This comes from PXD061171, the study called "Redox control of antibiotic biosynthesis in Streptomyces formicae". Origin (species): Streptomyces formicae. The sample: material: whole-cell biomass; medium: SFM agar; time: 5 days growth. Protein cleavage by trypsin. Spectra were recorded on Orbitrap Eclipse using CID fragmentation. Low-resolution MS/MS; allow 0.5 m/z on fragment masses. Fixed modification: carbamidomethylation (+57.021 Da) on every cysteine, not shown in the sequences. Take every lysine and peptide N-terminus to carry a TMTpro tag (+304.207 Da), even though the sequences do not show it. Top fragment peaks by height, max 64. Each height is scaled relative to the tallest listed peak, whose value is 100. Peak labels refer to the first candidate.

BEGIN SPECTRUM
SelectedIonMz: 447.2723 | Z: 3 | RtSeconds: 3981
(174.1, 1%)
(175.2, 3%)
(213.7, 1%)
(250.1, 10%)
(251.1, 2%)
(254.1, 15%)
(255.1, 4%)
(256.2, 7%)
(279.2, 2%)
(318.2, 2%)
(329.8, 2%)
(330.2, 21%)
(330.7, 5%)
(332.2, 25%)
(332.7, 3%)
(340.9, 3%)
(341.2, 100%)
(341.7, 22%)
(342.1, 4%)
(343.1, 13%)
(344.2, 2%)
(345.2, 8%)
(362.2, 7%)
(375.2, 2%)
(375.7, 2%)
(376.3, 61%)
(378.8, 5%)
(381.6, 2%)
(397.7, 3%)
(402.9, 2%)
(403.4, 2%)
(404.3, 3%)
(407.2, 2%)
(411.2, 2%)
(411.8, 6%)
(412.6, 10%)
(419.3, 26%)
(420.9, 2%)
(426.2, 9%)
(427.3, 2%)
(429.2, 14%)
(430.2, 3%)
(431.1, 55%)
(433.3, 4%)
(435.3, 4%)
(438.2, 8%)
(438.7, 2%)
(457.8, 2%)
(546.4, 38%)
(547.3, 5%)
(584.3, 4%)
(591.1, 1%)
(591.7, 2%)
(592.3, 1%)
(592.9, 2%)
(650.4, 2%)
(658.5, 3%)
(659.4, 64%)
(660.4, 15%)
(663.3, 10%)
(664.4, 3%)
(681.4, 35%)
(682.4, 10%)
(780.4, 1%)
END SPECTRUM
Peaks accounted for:
y1 +R: 175.2
y4 +PGP: 426.2
y6 +GT: 584.3
y7 +P: 681.4
y7++: 341.2
y8++ +L: 397.7
y9++ +A: 433.3
b1 +G: 362.2
b3 +LA: 546.4
b4 +L: 659.4
b4++: 330.2
b5++ +P: 378.8
b7++ +GT: 457.8
y2-H2O: 254.1
y7-H2O: 663.3
y7-H2O++: 332.2
y4 isotope: 427.3
b3 isotope: 547.3
b4 isotope: 660.4
y7 isotope: 682.4
Proposed peptides:
- GLALPGTPGPR | 99%
PTMs: only the fixed ones | Chemical formula: C54[13C]7H103N15[15N]2O16 | Mass error: +0.5 ppm | Share of listed intensity explained: 54% | Cleavages seen: 7 of 10 | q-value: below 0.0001